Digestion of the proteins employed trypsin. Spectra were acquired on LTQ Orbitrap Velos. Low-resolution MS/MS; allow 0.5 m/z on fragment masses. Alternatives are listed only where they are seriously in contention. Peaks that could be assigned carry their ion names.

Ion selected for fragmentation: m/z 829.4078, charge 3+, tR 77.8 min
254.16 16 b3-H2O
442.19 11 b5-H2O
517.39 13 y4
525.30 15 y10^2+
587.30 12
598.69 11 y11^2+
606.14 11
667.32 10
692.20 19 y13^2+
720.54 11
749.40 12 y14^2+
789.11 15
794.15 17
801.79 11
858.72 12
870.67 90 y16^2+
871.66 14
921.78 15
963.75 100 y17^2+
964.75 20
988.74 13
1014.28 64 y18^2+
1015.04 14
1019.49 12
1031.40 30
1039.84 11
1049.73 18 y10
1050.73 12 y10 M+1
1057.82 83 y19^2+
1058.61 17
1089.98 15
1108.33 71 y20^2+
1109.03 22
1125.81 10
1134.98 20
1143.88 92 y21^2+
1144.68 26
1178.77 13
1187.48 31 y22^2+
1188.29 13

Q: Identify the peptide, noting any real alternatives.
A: LSATSTWLEDEGFGATTAMLKEK [99%]

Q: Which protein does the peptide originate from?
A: Hypoxia up-regulated 1 (HYOU1, A0AC11BLX1), residues 826 to 848 (shared; other genes: 1).